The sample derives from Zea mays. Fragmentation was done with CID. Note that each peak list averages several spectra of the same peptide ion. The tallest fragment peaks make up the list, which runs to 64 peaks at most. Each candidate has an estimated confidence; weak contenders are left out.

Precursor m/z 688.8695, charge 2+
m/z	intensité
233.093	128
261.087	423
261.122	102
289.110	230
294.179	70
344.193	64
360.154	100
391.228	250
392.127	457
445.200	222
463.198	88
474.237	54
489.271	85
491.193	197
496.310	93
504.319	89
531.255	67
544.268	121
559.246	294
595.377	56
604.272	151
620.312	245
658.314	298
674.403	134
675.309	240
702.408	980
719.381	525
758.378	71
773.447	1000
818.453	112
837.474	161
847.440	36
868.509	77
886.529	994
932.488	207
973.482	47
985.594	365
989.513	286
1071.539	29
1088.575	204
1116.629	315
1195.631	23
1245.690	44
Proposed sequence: MEMVLAPTLPFK
Conf.: 0.99
Modified residues: none
Formula: C64H105N13O16S2
Intensity explained: 62%
Bonds covered: 9 of 11
Order taken from the database: P7-T8, F11-K12
Peak identities:
233.093,a2
261.087,b2
294.179,y2
344.193,internal MVL
360.154,internal EMV
391.228,y3
392.127,b3
463.198,a4
491.193,b4
504.319,y4
604.272,b5
675.309,b6
702.408,y6
773.447,y7
868.509,y8-H2O
886.529,y8
985.594,y9
1116.629,y10
1245.690,y11